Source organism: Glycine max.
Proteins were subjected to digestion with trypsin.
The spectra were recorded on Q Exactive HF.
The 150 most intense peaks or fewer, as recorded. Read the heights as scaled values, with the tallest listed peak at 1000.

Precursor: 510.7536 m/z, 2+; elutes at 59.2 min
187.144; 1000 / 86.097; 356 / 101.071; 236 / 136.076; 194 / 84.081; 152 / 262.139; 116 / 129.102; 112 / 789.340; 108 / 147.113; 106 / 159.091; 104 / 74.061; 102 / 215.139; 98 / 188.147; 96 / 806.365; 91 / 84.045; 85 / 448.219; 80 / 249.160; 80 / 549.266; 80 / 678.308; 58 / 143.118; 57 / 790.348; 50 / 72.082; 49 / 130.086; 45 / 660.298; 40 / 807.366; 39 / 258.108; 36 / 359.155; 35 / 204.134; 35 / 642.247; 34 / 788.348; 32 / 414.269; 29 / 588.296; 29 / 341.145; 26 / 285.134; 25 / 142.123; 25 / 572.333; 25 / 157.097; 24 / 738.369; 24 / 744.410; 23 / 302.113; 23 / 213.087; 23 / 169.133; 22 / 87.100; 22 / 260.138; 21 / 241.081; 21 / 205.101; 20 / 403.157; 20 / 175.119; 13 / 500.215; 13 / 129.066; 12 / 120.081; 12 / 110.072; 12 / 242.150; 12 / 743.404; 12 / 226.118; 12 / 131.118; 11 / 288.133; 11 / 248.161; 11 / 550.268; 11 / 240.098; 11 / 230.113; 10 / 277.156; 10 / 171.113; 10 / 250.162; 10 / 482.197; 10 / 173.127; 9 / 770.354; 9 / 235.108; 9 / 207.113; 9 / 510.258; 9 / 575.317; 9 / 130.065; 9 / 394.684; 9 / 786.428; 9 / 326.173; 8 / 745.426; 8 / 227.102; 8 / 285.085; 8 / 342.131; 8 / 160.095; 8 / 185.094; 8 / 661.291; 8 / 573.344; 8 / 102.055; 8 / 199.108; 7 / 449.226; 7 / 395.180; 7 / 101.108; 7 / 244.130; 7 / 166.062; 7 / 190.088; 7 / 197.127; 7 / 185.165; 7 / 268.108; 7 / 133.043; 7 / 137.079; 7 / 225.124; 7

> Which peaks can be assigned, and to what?
y1	147.113
y2	262.139
y3	448.219
y4	549.266
y5	678.308
y6	806.365
b2	215.139
y1-H2O	129.102
y1-NH3	130.086
y2-H2O	244.130
y5-H2O	660.298
y6-NH3	789.340
y6-H2O²⁺	394.684
b2-H2O	197.127
b3-NH3	326.173
a1	74.061
a2	187.144
internal QE-CO	230.113
internal QE-H2O	240.098
internal LQ	242.150
internal QE	258.108
internal TW-CO	260.138
internal TW	288.133
internal WD	302.113
internal QET-H2O	341.145
internal QET	359.155
internal TWD	403.157
imm(E-H2O)	84.045
imm(K-NH3)	84.081
imm(L/I)	86.097
imm(Q)	101.071
imm(K)	101.108
imm(E)	102.055
imm(W)	159.091
imm(L/I) iso1	87.100
imm(W) iso1	160.095
a2 iso1	188.147
y3 iso1	449.226
y4 iso1	550.268
y6-NH3 iso1	790.348
y6 iso1	807.366

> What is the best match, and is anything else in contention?
TLQETWDK (confident)

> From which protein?
Cyanobacterial aminoacyl-tRNA synthetase CAAD domain-containing protein (LOC100306403, I1KHN6), residues 83 to 90; number of other genes with the same peptide: 2.